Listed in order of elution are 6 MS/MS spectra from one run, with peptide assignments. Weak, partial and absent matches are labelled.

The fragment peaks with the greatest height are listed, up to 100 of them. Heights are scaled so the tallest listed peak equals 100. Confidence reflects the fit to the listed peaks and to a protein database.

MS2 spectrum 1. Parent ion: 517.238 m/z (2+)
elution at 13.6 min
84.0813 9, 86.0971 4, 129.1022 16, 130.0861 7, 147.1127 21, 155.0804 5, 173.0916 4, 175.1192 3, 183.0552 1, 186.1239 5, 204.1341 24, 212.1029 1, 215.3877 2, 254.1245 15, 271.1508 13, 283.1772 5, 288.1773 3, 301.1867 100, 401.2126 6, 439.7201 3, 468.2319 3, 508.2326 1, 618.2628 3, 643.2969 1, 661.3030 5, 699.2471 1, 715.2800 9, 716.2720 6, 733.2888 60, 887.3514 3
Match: NRW[+31.9898]EDPGK (prob. 90%)
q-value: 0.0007
Interpreted peaks:
immonium K-NH3 84.0813
y1-H2O 129.1022
y1-NH3 130.0861
y1 147.1127
internal-PG 155.0804
y2-H2O 186.1239
y2 204.1341
b2-NH3 254.1245
b2 271.1508
y3-H2O 283.1772
y3 301.1867
precursor-H2O++ 508.2326
b4 618.2628
b5-H2O 715.2800
b5 733.2888

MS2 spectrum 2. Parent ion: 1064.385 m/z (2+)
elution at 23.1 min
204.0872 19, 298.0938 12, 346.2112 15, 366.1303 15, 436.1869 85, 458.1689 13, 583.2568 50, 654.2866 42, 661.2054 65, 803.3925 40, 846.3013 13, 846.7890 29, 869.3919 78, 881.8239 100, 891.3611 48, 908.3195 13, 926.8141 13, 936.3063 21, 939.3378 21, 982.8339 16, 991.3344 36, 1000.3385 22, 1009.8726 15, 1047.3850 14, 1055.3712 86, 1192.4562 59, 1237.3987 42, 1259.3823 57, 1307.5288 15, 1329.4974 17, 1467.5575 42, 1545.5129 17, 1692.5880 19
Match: YSDASDC[+57.0215]HGEDSQAFC[+57.0215]EK + a sodium ion in place of a proton (+21.982 Da) (site open) (prob. 90%)
Interpreted peaks:
internal-C[+57.0215]H 298.0938
b3 366.1303
y3 436.1869
y4 583.2568
y5 654.2866
b6 661.2054
y14++ 846.3013
b15++ 846.7890
y7 869.3919
y15++ 881.8239
b16++ 926.8141
y16++ 939.3378
y17++ 982.8339
b17++ 991.3344
precursor-H2O++ 1055.3712
b11 1259.3823
y11 1307.5288
y12 1467.5575
b14 1545.5129
b15 1692.5880

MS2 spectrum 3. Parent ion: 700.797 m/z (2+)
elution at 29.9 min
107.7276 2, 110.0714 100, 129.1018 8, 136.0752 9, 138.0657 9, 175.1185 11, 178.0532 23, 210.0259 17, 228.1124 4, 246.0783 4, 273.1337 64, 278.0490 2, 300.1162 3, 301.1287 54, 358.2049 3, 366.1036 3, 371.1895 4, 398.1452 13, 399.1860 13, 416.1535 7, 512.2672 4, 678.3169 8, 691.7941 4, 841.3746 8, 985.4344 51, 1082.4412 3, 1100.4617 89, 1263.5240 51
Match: HYDGSYS[-18.0106]TFGER (prob. 35%); HYDGSYSTFGE[-18.0106]R (prob. 30%); HYDGSYST[-18.0106]FGER (prob. 25%); another sequence or form (prob. 10%)
Too few site-determining ions to place the modification firmly.
Interpreted peaks for the first candidate:
immonium H 110.0714
immonium Y 136.0752
y1 175.1185
a2 273.1337
b2 301.1287
b3-H2O 398.1452
b3 416.1535
y6 678.3169
precursor-H2O++ 691.7941
y7 841.3746
y9 985.4344
y10-H2O 1082.4412
y10 1100.4617
y11 1263.5240

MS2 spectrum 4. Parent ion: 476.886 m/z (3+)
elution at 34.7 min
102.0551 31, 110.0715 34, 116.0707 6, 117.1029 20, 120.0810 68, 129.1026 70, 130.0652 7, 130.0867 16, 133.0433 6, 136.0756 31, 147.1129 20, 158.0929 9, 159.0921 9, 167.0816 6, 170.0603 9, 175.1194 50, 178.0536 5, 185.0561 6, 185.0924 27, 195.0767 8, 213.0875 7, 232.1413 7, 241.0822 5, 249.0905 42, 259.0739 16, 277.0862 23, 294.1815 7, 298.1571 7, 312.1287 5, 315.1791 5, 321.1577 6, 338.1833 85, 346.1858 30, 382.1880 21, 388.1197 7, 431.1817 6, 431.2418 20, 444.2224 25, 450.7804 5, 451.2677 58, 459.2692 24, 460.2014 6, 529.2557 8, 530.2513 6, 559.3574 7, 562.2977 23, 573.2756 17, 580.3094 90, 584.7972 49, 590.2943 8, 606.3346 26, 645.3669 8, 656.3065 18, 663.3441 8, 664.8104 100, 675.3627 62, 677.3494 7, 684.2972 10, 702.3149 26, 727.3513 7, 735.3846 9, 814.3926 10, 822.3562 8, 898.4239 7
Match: KWQ[+0.9840]EEM[+15.9949]ELYR (prob. 95%)
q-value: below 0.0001
Interpreted peaks:
immonium E 102.0551
immonium Y 136.0756
b2++ 158.0929
immonium W 159.0921
y1 175.1194
b2-NH3 298.1571
b2 315.1791
y2-NH3 321.1577
y2 338.1833
b3 444.2224
y3 451.2677
y4-H2O 562.2977
b4 573.2756
y4 580.3094
y5-CH4SO 663.3441
b5-H2O 684.2972
b5 702.3149
y5 727.3513

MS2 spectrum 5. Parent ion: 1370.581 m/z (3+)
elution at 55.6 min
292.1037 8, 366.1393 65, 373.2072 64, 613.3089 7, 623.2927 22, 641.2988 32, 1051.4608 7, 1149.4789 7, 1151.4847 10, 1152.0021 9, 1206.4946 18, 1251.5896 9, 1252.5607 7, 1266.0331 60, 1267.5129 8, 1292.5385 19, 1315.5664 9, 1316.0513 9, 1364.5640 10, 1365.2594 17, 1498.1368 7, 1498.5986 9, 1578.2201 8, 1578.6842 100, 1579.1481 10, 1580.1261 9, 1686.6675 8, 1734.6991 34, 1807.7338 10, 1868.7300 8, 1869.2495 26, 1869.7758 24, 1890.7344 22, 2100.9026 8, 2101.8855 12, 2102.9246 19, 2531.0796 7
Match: FSPATHPSEGLEENYC[+57.0215]RNPDNDPQGPWC[+57.0215]YTTDPEK picked at isotope +1 (prob. 60%); another sequence or form (prob. 40%)
Interpreted peaks:
y3 373.2072
a6 613.3089
b6-H2O 623.2927
b6 641.2988
b20++ 1151.4847
b22++ 1266.0331
precursor-NH3+++ 1364.5640
y13 1578.6842
y29++ 1734.6991
y15 1807.7338
b32++ 1868.7300
b22 2531.0796

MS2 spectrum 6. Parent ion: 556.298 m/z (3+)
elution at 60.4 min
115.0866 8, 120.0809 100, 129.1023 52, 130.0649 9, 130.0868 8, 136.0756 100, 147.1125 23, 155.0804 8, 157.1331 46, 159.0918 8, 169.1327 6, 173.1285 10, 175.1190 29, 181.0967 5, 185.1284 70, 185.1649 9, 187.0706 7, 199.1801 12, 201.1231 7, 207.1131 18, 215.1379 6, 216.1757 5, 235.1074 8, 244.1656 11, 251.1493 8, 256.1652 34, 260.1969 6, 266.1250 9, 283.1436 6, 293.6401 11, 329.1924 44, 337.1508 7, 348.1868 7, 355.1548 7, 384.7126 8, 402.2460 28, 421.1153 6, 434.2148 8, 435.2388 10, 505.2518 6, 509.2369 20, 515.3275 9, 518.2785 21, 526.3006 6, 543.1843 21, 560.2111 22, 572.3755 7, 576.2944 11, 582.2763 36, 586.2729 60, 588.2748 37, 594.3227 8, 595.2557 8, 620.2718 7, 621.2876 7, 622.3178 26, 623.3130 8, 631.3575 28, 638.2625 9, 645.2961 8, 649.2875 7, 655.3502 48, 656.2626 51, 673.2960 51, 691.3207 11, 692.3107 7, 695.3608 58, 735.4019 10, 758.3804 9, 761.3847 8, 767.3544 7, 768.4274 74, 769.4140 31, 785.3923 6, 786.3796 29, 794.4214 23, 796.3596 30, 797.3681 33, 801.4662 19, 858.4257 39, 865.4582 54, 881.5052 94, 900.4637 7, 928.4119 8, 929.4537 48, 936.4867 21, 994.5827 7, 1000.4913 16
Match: C[+57.0215]KSSN[-17.0265]LIILEEHLK (prob. 70%); another sequence or form (prob. 30%)
Interpreted peaks:
y1-H2O 129.1023
y1-NH3 130.0868
y1 147.1125
y2 260.1969
b6++ 337.1508
y6++ 384.7126
internal-LEEH 509.2369
y4 526.3006
b5-NH3 543.1843
b5 560.2111
y5 655.3502
b6-NH3 656.2626
b6 673.2960
a7 758.3804
y6 768.4274
b7 786.3796
y7 881.5052
y8 994.5827

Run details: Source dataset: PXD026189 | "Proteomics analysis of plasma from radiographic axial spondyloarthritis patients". The sample is from Homo sapiens. The sample: material: depleted plasma; time: baseline; treatment: none (pre-treatment); clinical group: axial spondyloarthritis, non-responder. The proteins had been digested by trypsin. The spectra were recorded on Q Exactive HF.